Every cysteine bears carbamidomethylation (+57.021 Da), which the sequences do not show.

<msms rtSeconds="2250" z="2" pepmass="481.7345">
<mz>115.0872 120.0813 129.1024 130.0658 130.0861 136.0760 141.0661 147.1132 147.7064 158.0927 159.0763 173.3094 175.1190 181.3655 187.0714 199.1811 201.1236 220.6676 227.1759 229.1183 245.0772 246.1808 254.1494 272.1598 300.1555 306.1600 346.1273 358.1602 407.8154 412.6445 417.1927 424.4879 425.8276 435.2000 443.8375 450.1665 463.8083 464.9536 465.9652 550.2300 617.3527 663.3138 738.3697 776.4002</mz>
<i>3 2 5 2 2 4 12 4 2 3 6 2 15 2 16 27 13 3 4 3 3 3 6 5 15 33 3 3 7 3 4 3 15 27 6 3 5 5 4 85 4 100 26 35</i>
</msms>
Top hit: ADILDQ(+0.98)MR [very strong, 99%]
Modified residues: deamidation on Q6; Theoretical neutral mass: 961.4539 Da; Precursor error: +0.6 ppm; Explained intensity: 74%; From protein: Aspartoacylase (ASPA, P45381); Position in protein: 189-196; Taxon: Homo sapiens
Fragment annotation: {"y1-NH3": 158.0927, "a2": 159.0763, "y1": 175.1190, "b2": 187.0714, "int. IL-CO": 199.1811, "int. DI-CO": 201.1236, "int. IL": 227.1759, "int. DI": 229.1183, "int. DQ(+0.98)": 245.0772, "a3": 272.1598, "b3": 300.1555, "y2": 306.1600, "int. LDQ(+0.98)": 358.1602, "y3-H2O": 417.1927, "y3": 435.2000, "y4": 550.2300, "y5": 663.3138, "y6": 776.4002}

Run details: Source species: Homo sapiens. Digestion: trypsin. How were the ions fragmented? By HCD.